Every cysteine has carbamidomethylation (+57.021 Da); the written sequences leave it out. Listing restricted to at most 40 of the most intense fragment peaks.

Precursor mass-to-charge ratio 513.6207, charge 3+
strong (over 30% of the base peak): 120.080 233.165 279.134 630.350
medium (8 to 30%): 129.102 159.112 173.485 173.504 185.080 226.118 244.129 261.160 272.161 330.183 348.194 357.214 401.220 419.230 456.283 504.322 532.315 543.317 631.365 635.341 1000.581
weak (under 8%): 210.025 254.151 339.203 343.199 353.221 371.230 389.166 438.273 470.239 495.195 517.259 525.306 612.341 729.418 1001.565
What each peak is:
* 279.134 = y2
* 635.341 = y5
* 261.160 = b2
* 348.194 = b3
* 419.230 = b4
* 532.315 = b5
* 330.183 = b3-H2O
* 401.220 = b4-H2O
* 233.165 = a2
* 504.322 = a5
* 244.129 = int. DK
* 254.151 = int. LSA-H2O
* 272.161 = int. LSA
* 343.199 = int. VDK
* 357.214 = int. DKI
* 371.230 = int. SAIV
* 389.166 = int. SSVD
* 456.283 = int. VDKI
* 120.080 = F immonium
Best candidate: FLSAIVSSVDKIPY (high, 90%)
Formula: C73H115N15O21
Calculated monoisotopic mass: 1537.8392 Da
Explained intensity: 66%
Bond coverage: 6 of 13

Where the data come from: The sample comes from Mus musculus. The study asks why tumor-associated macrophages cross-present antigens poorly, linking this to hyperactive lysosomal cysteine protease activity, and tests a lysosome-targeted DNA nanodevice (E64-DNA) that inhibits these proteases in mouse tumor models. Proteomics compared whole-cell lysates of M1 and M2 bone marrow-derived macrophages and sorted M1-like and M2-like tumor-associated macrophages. Digestion enzyme: trypsin. Measured on Orbitrap Fusion Lumos (HCD).